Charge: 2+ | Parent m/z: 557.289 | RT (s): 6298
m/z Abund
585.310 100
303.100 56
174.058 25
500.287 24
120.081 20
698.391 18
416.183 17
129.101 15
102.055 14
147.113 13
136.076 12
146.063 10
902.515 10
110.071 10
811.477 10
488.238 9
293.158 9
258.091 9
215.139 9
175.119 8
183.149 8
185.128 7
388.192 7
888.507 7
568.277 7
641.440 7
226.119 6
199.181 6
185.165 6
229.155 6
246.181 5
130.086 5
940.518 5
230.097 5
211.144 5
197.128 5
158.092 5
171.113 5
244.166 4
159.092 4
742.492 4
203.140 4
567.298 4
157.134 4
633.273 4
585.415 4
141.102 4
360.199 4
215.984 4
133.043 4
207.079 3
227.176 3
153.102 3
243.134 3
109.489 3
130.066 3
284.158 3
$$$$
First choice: [Acetyl]-MELLPQGQR [0.99]
Mods: acetylation on the N-terminus
Calculated mass: 1112.5648 Da
Matched intensity: 58%
Cleavages seen: 6 of 8
Observed mass: 1112.563 Da
Marked peaks:
175.119  y1
360.199  y3
585.310  y5
293.158  y5++
698.391  y6
811.477  y7
940.518  y8
174.058  b1
303.100  b2
416.183  b3
158.092  y1-NH3
568.277  y5-NH3
146.063  a1
388.192  a3
183.149  internal LP-CO
199.181  internal LL-CO
211.144  internal LP
215.139  internal EL-CO
226.119  internal PQ
227.176  internal LL
243.134  internal EL
102.055  imm(E)

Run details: Digestion was done with trypsin. Fragmentation: HCD.